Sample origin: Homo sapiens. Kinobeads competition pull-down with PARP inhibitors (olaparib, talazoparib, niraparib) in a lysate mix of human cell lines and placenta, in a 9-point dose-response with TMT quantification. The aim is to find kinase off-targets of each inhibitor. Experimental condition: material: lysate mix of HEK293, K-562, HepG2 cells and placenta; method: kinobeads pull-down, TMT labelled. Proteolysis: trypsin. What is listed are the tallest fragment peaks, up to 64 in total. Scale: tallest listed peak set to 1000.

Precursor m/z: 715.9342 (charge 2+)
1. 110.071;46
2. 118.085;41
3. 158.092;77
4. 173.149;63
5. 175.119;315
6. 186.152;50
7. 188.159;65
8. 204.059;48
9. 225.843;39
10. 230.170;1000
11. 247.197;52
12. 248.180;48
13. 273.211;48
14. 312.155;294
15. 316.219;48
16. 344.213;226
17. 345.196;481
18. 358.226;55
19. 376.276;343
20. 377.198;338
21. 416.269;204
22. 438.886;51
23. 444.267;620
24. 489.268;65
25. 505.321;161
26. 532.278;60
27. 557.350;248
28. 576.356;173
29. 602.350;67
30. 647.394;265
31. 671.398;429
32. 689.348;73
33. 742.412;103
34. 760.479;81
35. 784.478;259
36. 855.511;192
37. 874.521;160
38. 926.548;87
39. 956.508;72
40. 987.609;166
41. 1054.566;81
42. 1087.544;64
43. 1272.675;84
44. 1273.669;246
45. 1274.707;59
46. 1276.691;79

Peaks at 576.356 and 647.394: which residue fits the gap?
Difference 71.038, in line with alanine (A) (residue mass 71.037).

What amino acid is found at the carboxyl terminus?
Lysine, K.

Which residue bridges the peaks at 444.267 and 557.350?
Subtraction gives 113.083, which matches the residue mass of leucine or isoleucine (L/I) (113.084).

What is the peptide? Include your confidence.
(tmt)-DVINLAAEK(tmt)
Certainty: 99%

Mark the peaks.
whole tag (230.17), b1 (345.20), y1 (376.28), a2 (416.27), b2 (444.27), y2 (505.32), b3 (557.35), y3 (576.36), y4 (647.39), b4 (671.40), y5 (760.48), b5 (784.48), b6 (855.51), y6 (874.52), b7 (926.55), y7 (987.61)

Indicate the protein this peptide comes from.
5'-AMP-activated protein kinase subunit gamma-1 (PRKAG1, P54619), residues 245 to 253 (other genes whose proteins hold it: 1).